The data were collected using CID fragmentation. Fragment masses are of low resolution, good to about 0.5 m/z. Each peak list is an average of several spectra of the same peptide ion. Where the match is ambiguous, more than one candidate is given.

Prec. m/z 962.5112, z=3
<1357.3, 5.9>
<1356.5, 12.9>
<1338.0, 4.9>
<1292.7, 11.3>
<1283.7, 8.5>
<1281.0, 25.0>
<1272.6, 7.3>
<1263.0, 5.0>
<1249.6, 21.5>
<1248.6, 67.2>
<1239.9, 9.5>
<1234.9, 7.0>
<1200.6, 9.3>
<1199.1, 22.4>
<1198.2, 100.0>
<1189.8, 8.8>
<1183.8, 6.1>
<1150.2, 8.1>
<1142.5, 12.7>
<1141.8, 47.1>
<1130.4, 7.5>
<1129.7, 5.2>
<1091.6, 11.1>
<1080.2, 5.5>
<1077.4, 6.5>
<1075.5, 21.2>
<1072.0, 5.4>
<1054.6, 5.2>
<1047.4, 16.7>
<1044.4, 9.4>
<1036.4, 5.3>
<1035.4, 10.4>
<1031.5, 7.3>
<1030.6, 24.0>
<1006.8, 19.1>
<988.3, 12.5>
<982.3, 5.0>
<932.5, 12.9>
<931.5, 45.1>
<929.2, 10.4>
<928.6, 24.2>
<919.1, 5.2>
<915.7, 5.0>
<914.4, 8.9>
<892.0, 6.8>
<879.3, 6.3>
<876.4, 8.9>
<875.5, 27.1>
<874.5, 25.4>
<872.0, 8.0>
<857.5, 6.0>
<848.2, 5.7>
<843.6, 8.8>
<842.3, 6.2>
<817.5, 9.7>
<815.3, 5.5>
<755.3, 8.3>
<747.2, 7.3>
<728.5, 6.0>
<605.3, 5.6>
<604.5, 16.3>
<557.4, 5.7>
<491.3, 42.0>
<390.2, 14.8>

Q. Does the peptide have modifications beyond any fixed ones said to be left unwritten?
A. Yes, modified as follows: carbamidomethylation on C7.

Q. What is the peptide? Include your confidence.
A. {"VIIPDNC[Carbamidomethyl]FLKPSETAAVVGGNVLTSQR": "confident"}

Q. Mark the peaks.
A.
390.2  y3
491.3  y4
604.5  y5
817.5  y7
843.6  y17++ or b15++
857.5  y8-NH3
874.5  y8
914.4  y9-NH3
928.6  b17++
931.5  y9
932.5  y9 M+1
1006.8  b19++
1030.6  y10
1031.5  y10 M+1
1035.4  b20++
1054.6  b9-H2O
1129.7  y11
1141.8  b22++
1198.2  b23++
1200.6  y12 or b10
1239.9  b24-H2O++
1248.6  b24++
1281.0  y24++
1356.5  b26++

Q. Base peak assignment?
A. The peak at m/z 1198.2 is the ion b23++, which here means the first 23 residues (VIIPDNCFLKPSETAAVVGGNVL), charge 2+.

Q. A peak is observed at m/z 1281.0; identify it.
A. The ion at m/z 1281.0 is y24++, corresponding to the last 24 residues (PDNCFLKPSETAAVVGGNVLTSQR), charge 2+.

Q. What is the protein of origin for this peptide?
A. Uncharacterized protein C11D3.15 (SPAC11D3.15, Q10094), residues 1069 to 1095.